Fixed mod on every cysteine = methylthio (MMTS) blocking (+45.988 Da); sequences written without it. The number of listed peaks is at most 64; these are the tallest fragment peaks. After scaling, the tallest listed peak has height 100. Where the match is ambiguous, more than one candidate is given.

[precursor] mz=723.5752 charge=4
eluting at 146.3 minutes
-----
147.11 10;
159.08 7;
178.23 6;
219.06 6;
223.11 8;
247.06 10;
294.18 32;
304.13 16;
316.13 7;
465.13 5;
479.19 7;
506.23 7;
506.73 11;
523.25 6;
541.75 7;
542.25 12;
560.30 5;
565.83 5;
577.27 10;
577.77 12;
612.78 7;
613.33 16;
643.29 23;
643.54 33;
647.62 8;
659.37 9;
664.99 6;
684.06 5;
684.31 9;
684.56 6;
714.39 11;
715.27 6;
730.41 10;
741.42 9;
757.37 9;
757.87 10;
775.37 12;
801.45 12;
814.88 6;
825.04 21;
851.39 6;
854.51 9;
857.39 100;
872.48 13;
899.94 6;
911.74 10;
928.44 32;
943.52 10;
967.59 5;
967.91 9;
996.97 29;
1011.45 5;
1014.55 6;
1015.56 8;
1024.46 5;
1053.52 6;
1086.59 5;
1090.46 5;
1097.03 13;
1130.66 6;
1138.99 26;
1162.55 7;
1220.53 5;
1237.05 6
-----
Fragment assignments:
  147.11 y1 +K
  294.18 y2 +F
  523.25 y4 +ND
  757.37 y12²⁺
  814.88 y13²⁺ +D
  899.94 y15²⁺ +GI
  928.44 y16²⁺ +G
  996.97 y17²⁺ +H
  664.99 y17³⁺
  1053.52 y18²⁺ +L
  1097.03 y19²⁺ +S
  1162.55 y20²⁺ +M
  775.37 y20³⁺
  1237.05 y21²⁺ +C
  825.04 y21³⁺
  857.39 y22³⁺ +P
  643.29 y22⁴⁺
  911.74 y23³⁺ +Y
  684.06 y23⁴⁺
  159.08 b2 +AS
  506.23 y4-NH3
  304.13 b3-H2O
  219.06 int. PC-CO
  247.06 int. PC
  465.13 int. PCMS
  715.27 int. PCMSLH
  643.54 y22⁴⁺+i
  684.31 y23⁴⁺+i
  684.56 y23⁴⁺+2i
  757.87 y12²⁺+i
Rank 1: ASYPCMSLHGGIDQYDRDSIINDFK
ID confidence: confident
Modifications: only the fixed ones | Chemical formula: C124H187N33O41S3 | Calculated monoisotopic mass: 2890.2724 Da | Intensity explained: 61% | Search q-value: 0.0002 | Protein's organism: Mus musculus | Observed mass: 2890.272 Da | Order not fixed by the main ion series: A1-S2, G11-I12, Q14-I21, N22-D23

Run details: The sample was taken from Mus musculus. Recorded for this sample: strain: TSGFP trophoblast stem cell line; material: trophoblast stem cells; genotype: Tbl1x-3xFlag overexpression; treatment: PD0325901; dose: 3 µM; extract: anti-FLAG co-immunoprecipitation of nuclear extract, on-bead digest; method: Orbitrap Fusion Lumos. Protein cleavage by trypsin. Fragmentation technique: HCD.